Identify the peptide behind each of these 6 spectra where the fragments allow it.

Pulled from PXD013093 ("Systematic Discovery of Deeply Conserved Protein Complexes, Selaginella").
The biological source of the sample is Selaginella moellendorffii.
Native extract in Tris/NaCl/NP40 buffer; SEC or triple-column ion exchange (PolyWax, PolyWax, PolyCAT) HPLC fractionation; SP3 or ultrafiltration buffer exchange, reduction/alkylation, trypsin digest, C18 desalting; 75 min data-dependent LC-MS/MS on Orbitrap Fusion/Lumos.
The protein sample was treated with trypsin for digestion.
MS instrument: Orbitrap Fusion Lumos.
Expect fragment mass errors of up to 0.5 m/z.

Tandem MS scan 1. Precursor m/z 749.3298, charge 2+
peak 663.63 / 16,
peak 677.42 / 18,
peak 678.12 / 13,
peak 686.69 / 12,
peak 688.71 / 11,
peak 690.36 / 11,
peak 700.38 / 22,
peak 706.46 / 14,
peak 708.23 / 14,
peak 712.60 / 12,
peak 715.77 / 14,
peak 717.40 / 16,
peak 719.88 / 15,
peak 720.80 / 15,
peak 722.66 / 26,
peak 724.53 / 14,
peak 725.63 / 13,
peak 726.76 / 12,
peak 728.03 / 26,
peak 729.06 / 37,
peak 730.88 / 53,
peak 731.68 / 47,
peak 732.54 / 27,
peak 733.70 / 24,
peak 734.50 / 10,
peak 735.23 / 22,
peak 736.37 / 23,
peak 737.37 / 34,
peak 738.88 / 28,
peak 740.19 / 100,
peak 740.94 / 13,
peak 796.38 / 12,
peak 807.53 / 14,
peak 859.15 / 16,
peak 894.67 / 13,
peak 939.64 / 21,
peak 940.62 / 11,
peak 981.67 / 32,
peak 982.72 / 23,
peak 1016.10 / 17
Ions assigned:
717.40  b8
740.19  prec-H2O++
Best match: SVEATAGTTAM(ox)DGDR - 60%

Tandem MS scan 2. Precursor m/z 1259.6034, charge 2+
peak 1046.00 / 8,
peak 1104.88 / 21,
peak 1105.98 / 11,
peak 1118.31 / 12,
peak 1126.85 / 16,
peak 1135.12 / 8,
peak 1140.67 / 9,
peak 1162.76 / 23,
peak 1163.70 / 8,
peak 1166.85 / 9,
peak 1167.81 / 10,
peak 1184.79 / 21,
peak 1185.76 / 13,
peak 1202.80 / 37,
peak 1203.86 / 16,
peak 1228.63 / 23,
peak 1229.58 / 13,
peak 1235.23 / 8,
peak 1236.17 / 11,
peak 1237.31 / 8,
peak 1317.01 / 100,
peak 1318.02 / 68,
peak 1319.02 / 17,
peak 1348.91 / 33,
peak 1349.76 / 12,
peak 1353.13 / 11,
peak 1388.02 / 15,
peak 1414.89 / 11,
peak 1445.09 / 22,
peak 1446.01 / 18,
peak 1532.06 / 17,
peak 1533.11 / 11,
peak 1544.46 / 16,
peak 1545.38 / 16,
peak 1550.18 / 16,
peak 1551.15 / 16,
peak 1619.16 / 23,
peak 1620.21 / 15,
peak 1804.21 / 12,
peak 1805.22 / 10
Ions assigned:
1104.88  y10
1105.98  y10 isotope
1184.79  b12-H2O
1202.80  b12
1203.86  b12 isotope
1317.01  y12
1318.02  y12 isotope
1388.02  y13
1414.89  b14
1445.09  y14
1446.01  y14 isotope
1532.06  y15
1533.11  y15 isotope
1619.16  y16
1620.21  y16 isotope
1804.21  y18
1805.22  y18 isotope
Best match: GYMISYGQSSGAPDPFTMSILAPK - 90%

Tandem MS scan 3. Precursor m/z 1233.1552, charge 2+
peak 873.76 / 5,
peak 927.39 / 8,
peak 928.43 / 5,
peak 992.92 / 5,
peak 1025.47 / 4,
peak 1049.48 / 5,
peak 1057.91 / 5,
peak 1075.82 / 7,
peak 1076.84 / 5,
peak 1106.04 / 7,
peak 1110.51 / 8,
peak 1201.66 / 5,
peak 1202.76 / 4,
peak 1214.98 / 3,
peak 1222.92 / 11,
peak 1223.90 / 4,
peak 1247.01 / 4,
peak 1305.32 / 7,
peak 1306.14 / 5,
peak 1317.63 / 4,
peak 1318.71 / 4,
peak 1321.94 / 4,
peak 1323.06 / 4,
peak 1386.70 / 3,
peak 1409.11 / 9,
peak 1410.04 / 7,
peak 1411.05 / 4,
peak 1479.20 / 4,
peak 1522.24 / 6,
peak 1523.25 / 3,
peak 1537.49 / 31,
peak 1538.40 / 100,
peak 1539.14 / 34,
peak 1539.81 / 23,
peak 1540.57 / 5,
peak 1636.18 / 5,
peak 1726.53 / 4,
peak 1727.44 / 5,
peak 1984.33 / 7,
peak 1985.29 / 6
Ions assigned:
873.76  y8
992.92  y20++
1049.48  y21++
1057.91  b12
1075.82  y10
1076.84  y10 isotope
1106.04  y22++
1222.92  y11
1223.90  y11 isotope
1321.94  y12
1323.06  y12 isotope
1409.11  y13
1410.04  y13 isotope
1522.24  y14
1523.25  y14 isotope
1636.18  y16
1984.33  y20
1985.29  y20 isotope
Best match: VGVLIGSGM(ox)GGLSVFSDGVQSLIEK - 90%

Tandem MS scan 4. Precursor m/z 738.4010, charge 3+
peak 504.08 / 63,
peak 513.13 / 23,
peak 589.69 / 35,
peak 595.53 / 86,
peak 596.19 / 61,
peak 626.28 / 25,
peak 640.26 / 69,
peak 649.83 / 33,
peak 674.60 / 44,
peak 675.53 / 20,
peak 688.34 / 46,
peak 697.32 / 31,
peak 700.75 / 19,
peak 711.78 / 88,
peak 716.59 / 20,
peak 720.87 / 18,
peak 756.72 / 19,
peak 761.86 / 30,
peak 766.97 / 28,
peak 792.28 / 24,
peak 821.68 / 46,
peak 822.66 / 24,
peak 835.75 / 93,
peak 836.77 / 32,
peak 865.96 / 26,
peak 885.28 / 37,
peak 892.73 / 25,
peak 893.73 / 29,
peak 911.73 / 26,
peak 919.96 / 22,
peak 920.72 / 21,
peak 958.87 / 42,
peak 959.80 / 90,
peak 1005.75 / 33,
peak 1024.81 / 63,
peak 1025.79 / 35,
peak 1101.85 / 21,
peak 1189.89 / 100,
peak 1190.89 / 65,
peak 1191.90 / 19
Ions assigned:
513.13  b10++
595.53  b5 or y11++
674.60  y6
675.53  y6 isotope
697.32  b14++
700.75  y20+++
821.68  y7
822.66  y7 isotope
892.73  y8
893.73  b9-H2O
911.73  b9
1024.81  b10
1025.79  b10 isotope
1189.89  y11
1190.89  y11 isotope
Best match: NRNPLSGATIPVTAFPFASPR - 90%

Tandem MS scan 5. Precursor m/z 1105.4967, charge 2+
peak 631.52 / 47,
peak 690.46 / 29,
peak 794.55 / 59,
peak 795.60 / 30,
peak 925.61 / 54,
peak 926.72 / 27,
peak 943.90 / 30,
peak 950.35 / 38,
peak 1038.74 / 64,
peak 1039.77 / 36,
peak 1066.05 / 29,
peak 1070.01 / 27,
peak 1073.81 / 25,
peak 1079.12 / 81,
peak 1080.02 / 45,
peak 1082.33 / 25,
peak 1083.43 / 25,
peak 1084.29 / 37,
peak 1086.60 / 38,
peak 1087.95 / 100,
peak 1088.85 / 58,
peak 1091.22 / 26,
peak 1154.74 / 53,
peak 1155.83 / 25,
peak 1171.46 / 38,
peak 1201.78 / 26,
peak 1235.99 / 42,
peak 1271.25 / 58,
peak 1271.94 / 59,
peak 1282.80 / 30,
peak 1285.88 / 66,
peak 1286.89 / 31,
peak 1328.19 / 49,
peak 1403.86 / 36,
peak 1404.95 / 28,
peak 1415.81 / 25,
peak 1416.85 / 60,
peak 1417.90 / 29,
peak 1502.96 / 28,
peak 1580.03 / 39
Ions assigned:
631.52  y6
690.46  b5-H2O
794.55  y7
795.60  y7 isotope
925.61  y8
926.72  y8 isotope
1038.74  y9
1039.77  y9 isotope
1201.78  y10
1285.88  b10
1286.89  b10 isotope
1403.86  y12
1404.95  y12 isotope
1416.85  b11
1417.90  b11 isotope
1502.96  y13
1580.03  b12
Best match: (ac)-SWQTYVDSYLMYDLGNGR - 90%

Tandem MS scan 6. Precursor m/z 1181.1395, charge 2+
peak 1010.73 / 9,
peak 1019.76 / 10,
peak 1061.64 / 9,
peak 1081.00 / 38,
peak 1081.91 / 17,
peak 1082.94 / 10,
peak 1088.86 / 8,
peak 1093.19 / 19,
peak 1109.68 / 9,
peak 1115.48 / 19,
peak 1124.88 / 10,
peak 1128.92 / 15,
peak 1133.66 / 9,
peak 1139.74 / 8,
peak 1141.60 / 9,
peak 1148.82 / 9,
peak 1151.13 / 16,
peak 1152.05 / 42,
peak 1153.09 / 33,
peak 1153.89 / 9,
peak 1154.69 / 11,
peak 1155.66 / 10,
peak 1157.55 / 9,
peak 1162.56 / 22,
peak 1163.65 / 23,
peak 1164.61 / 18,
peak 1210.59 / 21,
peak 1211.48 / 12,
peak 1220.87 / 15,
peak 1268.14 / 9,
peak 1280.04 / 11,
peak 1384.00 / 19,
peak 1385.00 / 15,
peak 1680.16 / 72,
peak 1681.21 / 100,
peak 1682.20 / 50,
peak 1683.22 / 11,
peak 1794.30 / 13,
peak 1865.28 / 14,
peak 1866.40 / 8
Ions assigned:
1124.88  y21++
1680.16  y15
Best match: LPTSVALPFGVFEEVLSNSINK - 60%